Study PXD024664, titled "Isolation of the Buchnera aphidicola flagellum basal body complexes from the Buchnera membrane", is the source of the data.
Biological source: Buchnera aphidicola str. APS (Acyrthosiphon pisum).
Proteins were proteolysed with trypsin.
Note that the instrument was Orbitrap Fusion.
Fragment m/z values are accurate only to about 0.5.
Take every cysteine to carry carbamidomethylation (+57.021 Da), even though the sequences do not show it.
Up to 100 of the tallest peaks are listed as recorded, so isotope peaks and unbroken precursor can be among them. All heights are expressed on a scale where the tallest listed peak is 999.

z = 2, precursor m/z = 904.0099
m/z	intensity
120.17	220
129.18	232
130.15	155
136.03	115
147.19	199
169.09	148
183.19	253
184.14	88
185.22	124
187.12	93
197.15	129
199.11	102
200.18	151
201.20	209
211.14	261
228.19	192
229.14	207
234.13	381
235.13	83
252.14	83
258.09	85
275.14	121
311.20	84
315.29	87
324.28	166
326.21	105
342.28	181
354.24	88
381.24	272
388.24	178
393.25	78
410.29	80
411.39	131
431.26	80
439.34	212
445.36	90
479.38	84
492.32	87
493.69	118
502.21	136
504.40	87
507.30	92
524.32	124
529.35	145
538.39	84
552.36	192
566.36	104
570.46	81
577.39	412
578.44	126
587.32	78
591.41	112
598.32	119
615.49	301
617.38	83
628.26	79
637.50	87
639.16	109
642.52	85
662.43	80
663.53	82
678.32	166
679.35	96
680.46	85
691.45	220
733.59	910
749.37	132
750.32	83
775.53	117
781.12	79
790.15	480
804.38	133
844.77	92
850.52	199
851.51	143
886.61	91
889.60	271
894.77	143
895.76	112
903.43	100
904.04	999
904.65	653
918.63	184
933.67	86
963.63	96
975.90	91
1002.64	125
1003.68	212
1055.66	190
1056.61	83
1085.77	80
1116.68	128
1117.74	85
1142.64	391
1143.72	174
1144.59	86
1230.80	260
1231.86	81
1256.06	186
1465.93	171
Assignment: IDLPLLSHNINPVFSK
Confidence: 99%
Mods: none
Calculated mass: 1806.0040 Da
Precursor error: +0.7 ppm
Share of listed intensity explained: 45%
Bond coverage: 13 of 15
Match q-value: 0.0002
Source protein: Threonine synthase (thrC, P57289)
Protein positions: 406-421
Observed mass: 1806.005 Da
Matched peaks:
- 120.17: F immonium
- 129.18: y1-H2O
- 147.19: y1
- 201.20: a2
- 211.14: b2-H2O
- 229.14: b2
- 234.13: y2
- 324.28: b3-H2O
- 342.28: b3
- 381.24: y3
- 411.39: a4
- 439.34: b4
- 524.32: a5
- 552.36: b5
- 577.39: y5
- 578.44: y5 M+1
- 637.50: a6
- 691.45: y6
- 733.59: y13²⁺
- 790.15: y14²⁺
- 889.60: b8
- 918.63: y8
- 1003.68: b9
- 1055.66: y9
- 1056.61: y9 M+1
- 1116.68: b10
- 1117.74: b10 M+1
- 1142.64: y10
- 1143.72: y10 M+1
- 1230.80: b11
- 1231.86: b11 M+1
- 1465.93: y13